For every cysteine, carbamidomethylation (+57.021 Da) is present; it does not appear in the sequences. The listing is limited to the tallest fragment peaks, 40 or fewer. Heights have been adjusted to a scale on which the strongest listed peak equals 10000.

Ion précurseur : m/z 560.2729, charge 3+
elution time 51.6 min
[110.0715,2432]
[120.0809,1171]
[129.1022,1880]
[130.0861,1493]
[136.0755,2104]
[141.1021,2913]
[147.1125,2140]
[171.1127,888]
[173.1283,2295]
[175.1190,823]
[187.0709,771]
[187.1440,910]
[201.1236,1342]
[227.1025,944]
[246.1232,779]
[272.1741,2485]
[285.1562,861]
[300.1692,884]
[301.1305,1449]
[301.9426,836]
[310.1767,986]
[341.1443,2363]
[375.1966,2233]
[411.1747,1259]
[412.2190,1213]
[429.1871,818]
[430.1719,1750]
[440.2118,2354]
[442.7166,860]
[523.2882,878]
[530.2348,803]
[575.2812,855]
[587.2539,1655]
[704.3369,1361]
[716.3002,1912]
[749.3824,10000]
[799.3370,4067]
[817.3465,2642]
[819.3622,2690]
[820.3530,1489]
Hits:
1. HYQTGETLPENVYK - almost certain
Mods: none | Theoretical neutral mass: 1677.7999 Da | Precursor mass error: -1.8 ppm | Explained intensity: 63% | Observed mass: 1677.797 Da | Order not fixed by the main ion series: H1-Y2, P9-E10, N11-V12
Fragment assignments:
[110.0715,2432] <immonium H>
[120.0809,1171] <unknown>
[129.1022,1880] <y1-H2O>
[130.0861,1493] <y1-NH3>
[136.0755,2104] <immonium Y>
[141.1021,2913] <unknown>
[147.1125,2140] <y1>
[171.1127,888] <unknown>
[173.1283,2295] <unknown>
[175.1190,823] <unknown>
[187.0709,771] <int. GE>
[187.1440,910] <unknown>
[201.1236,1342] <unknown>
[227.1025,944] <int. PE>
[246.1232,779] <unknown>
[272.1741,2485] <unknown>
[285.1562,861] <unknown>
[300.1692,884] <unknown>
[301.1305,1449] <b2>
[301.9426,836] <unknown>
[310.1767,986] <y2>
[341.1443,2363] <int. PEN>
[375.1966,2233] <y6++>
[411.1747,1259] <b3-H2O>
[412.2190,1213] <unknown>
[429.1871,818] <b3>
[430.1719,1750] <unknown>
[440.2118,2354] <int. PENV>
[442.7166,860] <unknown>
[523.2882,878] <y4>
[530.2348,803] <b4>
[575.2812,855] <unknown>
[587.2539,1655] <b5>
[704.3369,1361] <unknown>
[716.3002,1912] <b6>
[749.3824,10000] <y6>
[799.3370,4067] <b7-H2O>
[817.3465,2642] <b7>
[819.3622,2690] <unknown>
[820.3530,1489] <unknown>

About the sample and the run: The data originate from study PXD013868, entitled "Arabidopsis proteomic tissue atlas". The sample is from Arabidopsis thaliana. Sample details: strain: Columbia-0; genotype: wild type. Cleaved with trypsin. Note that the data were acquired on Q Exactive HF with HCD fragmentation.